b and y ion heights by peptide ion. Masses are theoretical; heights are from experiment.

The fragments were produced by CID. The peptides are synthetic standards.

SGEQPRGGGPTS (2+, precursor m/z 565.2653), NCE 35
274.1034 14 b3
304.1503 4 y3
361.1718 4 y4
402.1619 32 b4
428.7172 9 y9(2+)
462.2201 4 b10(2+)
475.2147 10 y6
493.2385 14 y10(2+)
499.2147 3 b5
512.7440 82 b11(2+)
521.7493 15 y11(2+)
631.3158 4 y7
655.3158 6 b6
712.3373 2 b7
728.3686 100 y8
769.3588 3 b8
826.3802 9 b9
856.4272 7 y9
985.4697 2 y10

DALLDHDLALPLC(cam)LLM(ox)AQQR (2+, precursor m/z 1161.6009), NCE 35
431.2361 2 y3
502.2732 3 y4
528.2664 1 b5
649.3086 4 y5
665.3253 10 b6
762.3927 5 y6
780.3522 20 b7
875.4767 4 y7
893.4363 15 b8
897.9713 16 y15(2+)
946.4865 4 b17(2+)
955.4847 4 y16(2+)
964.4734 49 b9
1012.0268 4 y17(2+)
1035.5074 7 y8
1068.5688 3 y18(2+)
1077.5575 73 b10
1104.0874 19 y19(2+)
1148.5914 1 y9
1245.6442 100 y10
1287.6943 3 b12
1358.7283 25 y11
1429.7654 15 y12
1447.7250 2 b13
1542.8495 10 y13
1560.8091 2 b14
1657.8765 6 y14
1673.8931 3 b15
1820.9285 1 b16

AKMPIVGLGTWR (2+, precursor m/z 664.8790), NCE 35
200.1394 6 b2
331.1798 18 b3
462.2459 2 y3
499.7927 9 y9(2+)
519.2674 5 y4
541.3167 2 b5
565.3130 26 y10(2+)
629.3605 4 y11(2+)
632.3515 3 y5
640.3851 6 b6
689.3729 16 y6
697.4066 1 b7
788.4413 9 y7
810.4906 4 b8
901.5254 3 y8
998.5782 100 y9
1129.6187 24 y10
1154.6390 1 b11

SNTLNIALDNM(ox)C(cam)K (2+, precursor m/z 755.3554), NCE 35
303.1299 4 b3
307.1435 3 y2
398.6700 6 y6(2+)
416.2140 3 b4
454.1789 5 y3
530.2569 5 b5
547.7521 1 y9(2+)
568.2218 18 y4
604.2941 2 y10(2+)
643.3409 28 b6
654.8179 9 y11(2+)
683.2487 50 y5
711.8394 1 y12(2+)
714.3781 16 b7
796.3328 43 y6
827.4622 15 b8
867.3699 100 y7
942.4891 11 b9
980.4540 23 y8
1056.5320 2 b10
1094.4969 38 y9
1203.5674 4 b11
1207.5809 7 y10
1308.6287 4 y11
1363.5980 4 b12

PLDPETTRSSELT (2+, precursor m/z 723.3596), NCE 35
211.1441 3 b2
233.1496 1 y2
326.1711 50 b3
499.2511 1 b9(2+)
536.2562 1 y5
542.7671 2 b10(2+)
552.2664 8 b5
560.7776 9 y10(2+)
607.2884 29 b11(2+)
618.2911 5 y11(2+)
653.3141 3 b6
663.8304 88 b12(2+)
674.8332 2 y12(2+)
692.3574 9 y6
754.3618 1 b7
793.4050 6 y7
894.4527 9 y8
910.4629 7 b8
997.4949 2 b9
1023.4953 3 y9
1084.5270 3 b10
1120.5481 100 y10
1213.5696 8 b11
1235.5750 32 y11
1326.6536 2 b12
1348.6591 3 y12

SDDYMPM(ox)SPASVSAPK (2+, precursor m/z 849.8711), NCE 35
318.0932 3 b3
402.2347 3 y4
481.1565 5 b4
501.3031 1 y5
544.2762 12 y11(2+)
588.3351 2 y6
609.7965 7 y12(2+)
612.1970 25 b5
691.3282 2 y13(2+)
748.8416 1 y14(2+)
756.4250 7 y8
843.4570 2 y9
943.3172 3 b8
990.4924 2 y10
1087.5452 100 y11
1218.5857 6 y12
1297.5076 3 b12
1384.5396 2 b13
1455.5767 6 b14

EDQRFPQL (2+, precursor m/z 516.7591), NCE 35
245.0768 4 b2
260.1605 20 y2
357.2133 43 y3
373.1354 5 b3
387.1825 6 b6(2+)
394.7243 8 y6(2+)
451.2118 100 b7(2+)
452.2378 17 y7(2+)
504.2816 10 y4
529.2365 8 b4
660.3828 16 y5
676.3049 19 b5
773.3577 18 b6
788.4413 8 y6
901.4163 23 b7

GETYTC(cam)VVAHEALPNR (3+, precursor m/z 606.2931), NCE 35
288.1190 8 b3
289.1619 1 y2
386.2146 11 y3
418.7223 4 y7(2+)
451.1823 5 b4
454.2408 5 y8(2+)
499.2987 6 y4
503.7751 11 y9(2+)
552.2300 2 b5
553.3093 7 y10(2+)
559.7504 1 b10(2+)
570.3358 4 y5
624.2717 2 b11(2+)
633.3246 23 y11(2+)
659.7902 6 b12(2+)
683.8484 63 y12(2+)
699.3784 4 y6
716.3323 5 b13(2+)
765.3801 100 y13(2+)
811.3291 2 b7
815.9039 1 y14(2+)
821.8801 2 b15(2+)
836.4373 2 y7
907.4744 1 y8
910.3975 1 b8

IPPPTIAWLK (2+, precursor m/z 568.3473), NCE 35
211.1441 12 b2
308.1969 1 b3
414.7525 2 y7(2+)
446.2762 3 y3
463.2789 56 y8(2+)
506.2973 4 b5
511.8053 100 y9(2+)
517.3133 2 y4
619.3813 1 b6
690.4185 2 b7
731.4450 10 y6
828.4978 5 y7
925.5505 78 y8
989.5818 2 b9
1022.6033 2 y9

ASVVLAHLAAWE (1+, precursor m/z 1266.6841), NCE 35
541.3344 1 b6
589.2980 1 y5
678.3933 18 b7
726.3569 9 y6
791.4774 46 b8
797.3940 4 y7
862.5145 52 b9
910.4781 4 y8
933.5516 100 b10
1009.5466 3 y9
1108.6150 1 y10
1119.6310 99 b11

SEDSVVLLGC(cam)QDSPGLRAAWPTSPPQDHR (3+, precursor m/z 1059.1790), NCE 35
312.1779 6 y2
419.1409 2 b4
427.2048 1 y3
517.7543 2 y9(2+)
518.2093 2 b5
610.7940 4 y10(2+)
617.2777 3 b6
652.3162 2 y5
730.3618 7 b7
749.3689 16 y6
759.8817 3 y13(2+)
816.4237 3 y14(2+)
836.4009 6 y7
843.4458 7 b8
844.9344 4 y15(2+)
893.4608 24 y16(2+)
900.4673 3 b9
907.4411 4 b17(2+)
937.4486 51 y8
978.4782 5 b19(2+)
994.4903 8 y18(2+)
1034.5013 30 y9
1071.5178 2 b20(2+)
1120.0442 2 b21(2+)
1138.5349 16 y20(2+)
1167.0457 100 y21(2+)
1170.5681 3 b22(2+)
1214.0841 8 b23(2+)
1220.5807 5 y10
1223.5876 49 y22(2+)
1280.1296 53 y23(2+)
1291.6178 2 y11
1303.5835 11 b12
1329.6639 37 y24(2+)
1362.6549 1 y12
1375.1661 3 b26(2+)
1379.1981 1 y25(2+)
1390.6155 5 b13
1422.7141 2 y26(2+)
1432.6796 3 b27(2+)
1480.2275 4 y27(2+)
1501.2091 2 b28(2+)
1813.8749 1 b17
1955.9491 3 b19